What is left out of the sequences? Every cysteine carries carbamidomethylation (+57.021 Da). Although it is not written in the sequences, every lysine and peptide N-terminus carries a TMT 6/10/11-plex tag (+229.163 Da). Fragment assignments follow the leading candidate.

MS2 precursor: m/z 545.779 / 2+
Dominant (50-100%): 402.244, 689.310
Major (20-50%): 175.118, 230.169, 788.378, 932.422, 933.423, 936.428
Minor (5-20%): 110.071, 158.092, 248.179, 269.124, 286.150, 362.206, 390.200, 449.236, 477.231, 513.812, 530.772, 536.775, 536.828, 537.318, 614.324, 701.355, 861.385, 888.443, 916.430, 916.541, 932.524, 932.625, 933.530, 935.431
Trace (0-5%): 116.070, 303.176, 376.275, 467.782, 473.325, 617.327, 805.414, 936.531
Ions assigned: 175.118 [y1 +R] | 303.176 [y2 +Q] | 402.244 [y3 +V] | 614.324 [y5 +PD] | 701.355 [y6 +S] | 390.200 [b1 +C] | 477.231 [b2 +S] | 689.310 [b4 +PD] | 788.378 [b5 +V] | 916.430 [b6 +Q] | 158.092 [y1-NH3] | 286.150 [y2-NH3] | 362.206 [a1] | 449.236 [a2] | 888.443 [a6] | 536.775 [prec-H2O^2] | 230.169 [whole tag]
Potential peptides:
1. CSPDVQR: 0.98
Mods: only the fixed ones | Matched intensity: 61% | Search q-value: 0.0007 | Source protein: Catalase (CAT, A0ABI7Z787) | Protein's organism: Felis catus | Neutral mass: 1089.543 Da

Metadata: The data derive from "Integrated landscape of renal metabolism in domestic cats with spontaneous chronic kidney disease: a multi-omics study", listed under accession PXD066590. Source species: Felis catus. Conditions of this sample: material: kidney cortex. Peptides were produced with trypsin as the protease. Instrument | Orbitrap Fusion Lumos.